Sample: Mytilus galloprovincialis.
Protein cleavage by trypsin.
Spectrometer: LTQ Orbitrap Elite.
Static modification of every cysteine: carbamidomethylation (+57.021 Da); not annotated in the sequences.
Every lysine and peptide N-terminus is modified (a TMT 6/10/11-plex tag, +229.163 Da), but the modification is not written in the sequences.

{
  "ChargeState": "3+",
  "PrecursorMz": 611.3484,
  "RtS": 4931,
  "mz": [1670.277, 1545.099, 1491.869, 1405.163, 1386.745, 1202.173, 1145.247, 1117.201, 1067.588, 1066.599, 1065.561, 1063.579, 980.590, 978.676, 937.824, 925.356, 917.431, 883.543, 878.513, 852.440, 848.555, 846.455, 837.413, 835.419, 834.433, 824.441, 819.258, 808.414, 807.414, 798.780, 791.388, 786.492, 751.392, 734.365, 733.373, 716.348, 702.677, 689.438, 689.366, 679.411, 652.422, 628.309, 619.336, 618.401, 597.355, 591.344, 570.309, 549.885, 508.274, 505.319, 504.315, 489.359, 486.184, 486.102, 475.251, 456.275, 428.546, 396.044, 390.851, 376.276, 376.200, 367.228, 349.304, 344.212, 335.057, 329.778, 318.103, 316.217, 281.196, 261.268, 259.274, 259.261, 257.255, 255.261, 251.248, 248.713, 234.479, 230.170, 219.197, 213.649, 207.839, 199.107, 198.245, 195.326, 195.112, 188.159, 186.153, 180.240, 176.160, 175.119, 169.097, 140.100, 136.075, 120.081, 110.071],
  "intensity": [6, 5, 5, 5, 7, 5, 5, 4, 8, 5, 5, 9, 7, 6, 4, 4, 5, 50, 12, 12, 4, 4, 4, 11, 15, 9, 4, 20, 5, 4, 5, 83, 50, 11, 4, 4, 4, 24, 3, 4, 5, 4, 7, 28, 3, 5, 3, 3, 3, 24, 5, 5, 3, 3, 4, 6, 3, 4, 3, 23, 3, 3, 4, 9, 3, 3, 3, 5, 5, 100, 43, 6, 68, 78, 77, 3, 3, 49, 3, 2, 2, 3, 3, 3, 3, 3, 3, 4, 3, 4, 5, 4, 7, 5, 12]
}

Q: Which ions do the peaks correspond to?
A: 376.276 = y1, 505.319 = y2, 618.401 = y3, 689.438 = y4, 786.492 = y5, 883.543 = y6, 980.590 = y7, 751.392 = b4, 376.200 = b4(2+), 852.440 = b5, 475.251 = b6(2+), 456.275 = b2-17, 619.336 = b3-17, 734.365 = b4-17, 834.433 = b5-18, 835.419 = b5-17, 824.441 = a5, 508.274 = int PPALE, 136.075 = Y immonium, 230.170 = whole tag

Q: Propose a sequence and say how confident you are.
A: RSYDTPPPALEK [99%]

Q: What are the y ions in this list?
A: y1, y2, y3, y4, y5, y6 and y7.

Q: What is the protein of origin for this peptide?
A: phosphoglycerate mutase (2,3-diphosphoglycerate-dependent) (MGAL_10B040287, A0A8B6FA55), residues 117 to 128.

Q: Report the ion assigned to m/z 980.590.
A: m/z 980.590 is labelled y7, which refers to the last 7 residues (PPPALEK), charge 1+.